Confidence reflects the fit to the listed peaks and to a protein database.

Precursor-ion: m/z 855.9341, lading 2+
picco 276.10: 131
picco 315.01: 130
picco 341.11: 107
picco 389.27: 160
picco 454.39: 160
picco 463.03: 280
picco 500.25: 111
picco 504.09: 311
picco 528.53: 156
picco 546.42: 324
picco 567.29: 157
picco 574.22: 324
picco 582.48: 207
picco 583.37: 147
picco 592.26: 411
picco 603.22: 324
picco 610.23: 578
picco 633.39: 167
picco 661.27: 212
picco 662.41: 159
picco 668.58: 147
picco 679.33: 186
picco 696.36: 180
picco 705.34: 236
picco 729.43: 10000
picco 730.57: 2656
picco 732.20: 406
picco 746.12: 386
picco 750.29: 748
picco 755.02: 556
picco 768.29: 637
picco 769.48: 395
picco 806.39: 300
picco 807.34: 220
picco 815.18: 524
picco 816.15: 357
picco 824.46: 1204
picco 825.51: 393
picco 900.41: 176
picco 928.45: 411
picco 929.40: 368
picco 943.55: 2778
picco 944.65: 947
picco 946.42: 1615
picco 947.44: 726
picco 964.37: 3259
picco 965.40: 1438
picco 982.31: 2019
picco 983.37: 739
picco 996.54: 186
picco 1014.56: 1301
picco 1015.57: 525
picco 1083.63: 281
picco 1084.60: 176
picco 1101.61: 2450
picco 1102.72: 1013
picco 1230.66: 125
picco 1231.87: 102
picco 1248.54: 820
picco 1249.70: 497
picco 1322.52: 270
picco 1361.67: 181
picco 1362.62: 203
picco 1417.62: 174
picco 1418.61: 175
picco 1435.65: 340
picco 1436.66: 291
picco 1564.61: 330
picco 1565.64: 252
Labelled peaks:
m/z 276.10: y2
m/z 389.27: y3
m/z 504.09: y4
m/z 729.43: y6
m/z 943.55: y8
m/z 1014.56: y9
m/z 1101.61: y10
m/z 1248.54: y11
m/z 755.02: y13 2+
m/z 463.03: b4
m/z 610.23: b5
m/z 768.29: b7
m/z 982.31: b9
m/z 1322.52: b12
m/z 1435.65: b13
m/z 1564.61: b14
m/z 824.46: y7-H2O
m/z 1083.63: y10-H2O
m/z 592.26: b5-H2O
m/z 750.29: b7-H2O
m/z 964.37: b9-H2O
m/z 582.48: a5
m/z 730.57: y6 13C
m/z 769.48: b7 13C
m/z 944.65: y8 13C
m/z 965.40: b9-H2O 13C
m/z 983.37: b9 13C
m/z 1015.57: y9 13C
m/z 1102.72: y10 13C
m/z 1249.70: y11 13C
m/z 1436.66: b13 13C
m/z 1565.64: b14 13C
Possible sequences:
* TTM(ox)LFSATLPQDIEK (0.99)
Molecular formula: C75H123N17O26S
Mass error: -0.5 ppm
Share of listed intensity explained: 78%
Bond coverage: 10 of 14
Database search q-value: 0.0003
Protein match: ATP-dependent RNA helicase DbpA (dbpA, P42305)
Location: 177-191
Taxon: Bacillus subtilis
Measured neutral mass: 1709.854 Da
Residues the ladder does not order: M3-L4, T8-L9, P10-Q11

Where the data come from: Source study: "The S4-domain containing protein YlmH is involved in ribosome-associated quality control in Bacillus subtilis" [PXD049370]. Organism(s): Bacillus subtilis subsp. subtilis str. 168. Recorded for this sample: strain: 168; material: cells; medium: LB; extract: anti-FLAG affinity pull-down, in-gel tryptic digest. The peptides come from proteins digested with trypsin. Analysis was carried out on Q Exactive Plus. The fragment scans are low resolution (about ±0.5 m/z).